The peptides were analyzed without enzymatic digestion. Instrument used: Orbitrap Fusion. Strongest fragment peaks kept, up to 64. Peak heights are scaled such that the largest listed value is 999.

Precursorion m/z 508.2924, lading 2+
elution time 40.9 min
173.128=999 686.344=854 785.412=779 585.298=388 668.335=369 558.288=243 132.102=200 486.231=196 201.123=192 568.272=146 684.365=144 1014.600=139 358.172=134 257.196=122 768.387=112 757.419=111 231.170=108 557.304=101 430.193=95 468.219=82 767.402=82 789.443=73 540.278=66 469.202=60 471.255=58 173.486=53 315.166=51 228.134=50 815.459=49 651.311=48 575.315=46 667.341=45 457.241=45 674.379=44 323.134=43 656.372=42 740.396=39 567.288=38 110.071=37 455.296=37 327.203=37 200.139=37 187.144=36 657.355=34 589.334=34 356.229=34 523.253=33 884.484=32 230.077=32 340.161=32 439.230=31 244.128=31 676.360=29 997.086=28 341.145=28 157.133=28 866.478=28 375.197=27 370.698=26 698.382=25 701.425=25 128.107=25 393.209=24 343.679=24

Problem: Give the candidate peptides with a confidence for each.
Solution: SINDKQVVL
Estimated confidence: almost certain
Not ruled out: none close

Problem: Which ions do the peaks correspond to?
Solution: y1 at 132.102; y2 at 231.170; y6 at 701.425; y7 at 815.459; b2 at 201.123; b3 at 315.166; b4 at 430.193; b5 at 558.288; b6 at 686.344; b6^2 at 343.679; b7 at 785.412; b7^2 at 393.209; b8 at 884.484; b5-H2O at 540.278; b6-H2O at 668.335; b7-H2O at 767.402; b7-NH3 at 768.387; b8-H2O at 866.478; a2 at 173.128; a7 at 757.419; internal IN-CO at 200.139; internal IN at 228.134; internal ND at 230.077; internal DK at 244.128; internal QVV at 327.203; internal KQV at 356.229; internal NDK at 358.172; internal KQVV at 455.296; internal INDK at 471.255; internal NDKQ at 486.231

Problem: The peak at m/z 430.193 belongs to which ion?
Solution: The ion b4 accounts for m/z 430.193: the first 4 residues (SIND), charge 1+.